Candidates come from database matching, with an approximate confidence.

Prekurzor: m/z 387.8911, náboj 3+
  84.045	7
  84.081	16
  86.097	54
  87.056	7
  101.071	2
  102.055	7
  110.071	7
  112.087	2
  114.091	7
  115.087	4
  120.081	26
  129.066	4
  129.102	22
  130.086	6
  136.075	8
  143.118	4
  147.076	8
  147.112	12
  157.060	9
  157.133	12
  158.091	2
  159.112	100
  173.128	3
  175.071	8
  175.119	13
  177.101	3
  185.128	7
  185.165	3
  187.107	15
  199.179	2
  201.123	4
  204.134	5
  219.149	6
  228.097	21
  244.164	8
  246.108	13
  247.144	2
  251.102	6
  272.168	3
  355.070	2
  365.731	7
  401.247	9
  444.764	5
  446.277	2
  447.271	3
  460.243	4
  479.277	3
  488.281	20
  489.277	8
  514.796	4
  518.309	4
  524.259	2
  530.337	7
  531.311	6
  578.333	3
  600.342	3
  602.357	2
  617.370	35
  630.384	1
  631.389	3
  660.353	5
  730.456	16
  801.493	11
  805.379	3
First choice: SVSSALSNLRK
Estimated confidence: high, 99%
PTMs: none; Mass error: +0.1 ppm; Share of listed intensity explained: 71%; Backbone bonds with an ion: 7 of 10; Taxon: Nasonia vitripennis; Observed mass: 1160.651 Da; Residues the ladder does not order: S1-V2, N8-R10
Fragment ions: 147.112 [y1] | 530.337 [y4] | 617.370 [y5] | 730.456 [y6] | 365.731 [y6++] | 801.493 [y7] | 401.247 [y7++] | 444.764 [y8++] | 488.281 [y9++] | 187.107 [b2] | 129.102 [y1-H2O] | 130.086 [y1-NH3] | 600.342 [y5-NH3] | 479.277 [y9-H2O++] | 159.112 [a2] | 147.076 [int SS-CO] | 157.060 [int SS-H2O] | 157.133 [int AL-CO] | 173.128 [int LS-CO] | 175.071 [int SS] | 185.128 [int AL] | 201.123 [int LS] | 228.097 [int SSA-H2O] | 246.108 [int SSA] | 84.081 [immonium K-NH3] | 86.097 [immonium L/I] | 87.056 [immonium N] | 112.087 [immonium R-NH3]

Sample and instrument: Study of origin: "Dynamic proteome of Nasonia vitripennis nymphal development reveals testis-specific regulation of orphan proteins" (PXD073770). Organism(s): Nasonia vitripennis. The peptides come from proteins digested with trypsin. Data acquired on Q Exactive HF.